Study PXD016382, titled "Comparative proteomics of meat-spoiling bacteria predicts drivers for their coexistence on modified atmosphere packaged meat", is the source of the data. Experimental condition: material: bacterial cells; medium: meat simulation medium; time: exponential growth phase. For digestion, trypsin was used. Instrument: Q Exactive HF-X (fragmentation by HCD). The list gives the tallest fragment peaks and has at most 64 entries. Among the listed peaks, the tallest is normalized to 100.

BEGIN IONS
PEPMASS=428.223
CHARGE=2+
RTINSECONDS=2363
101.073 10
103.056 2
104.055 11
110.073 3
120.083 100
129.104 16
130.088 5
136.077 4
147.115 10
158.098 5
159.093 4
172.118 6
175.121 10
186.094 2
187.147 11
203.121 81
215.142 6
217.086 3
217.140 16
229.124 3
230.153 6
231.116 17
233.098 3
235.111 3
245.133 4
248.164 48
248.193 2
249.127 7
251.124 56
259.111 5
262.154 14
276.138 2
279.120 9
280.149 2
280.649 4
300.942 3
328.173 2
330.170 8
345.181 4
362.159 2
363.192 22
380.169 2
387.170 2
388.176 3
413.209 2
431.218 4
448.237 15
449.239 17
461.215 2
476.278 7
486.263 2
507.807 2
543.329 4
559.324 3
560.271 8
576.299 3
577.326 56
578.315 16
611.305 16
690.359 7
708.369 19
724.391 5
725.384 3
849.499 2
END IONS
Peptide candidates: {"FMTIDTK": "99%"}
Modifications: none; Elemental formula: C38H62N8O12S; Calculated monoisotopic mass: 854.4208 Da; Backbone bonds with an ion: 6 of 6; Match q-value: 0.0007; Observed mass: 854.431 Da; Order not fixed by the main ion series: none
Matched peaks: 104.055 -> imm. M, 120.083 -> imm. F, 129.104 -> y1-H2O, 130.088 -> y1-NH3, 147.115 -> y1, 187.147 -> TI-CO internal, 215.142 -> TI internal, 217.086 -> DT internal, 229.124 -> ID internal, 230.153 -> y2-H2O, 233.098 -> MT internal, 248.164 -> y2, 251.124 -> a2, 279.120 -> b2, 330.170 -> TID internal, 345.181 -> y3-H2O, 362.159 -> b3-H2O, 363.192 -> y3, 380.169 -> b3, 431.218 -> TIDT internal, 461.215 -> MTID internal, 476.278 -> y4, 577.326 -> y5, 690.359 -> y6-H2O, 708.369 -> y6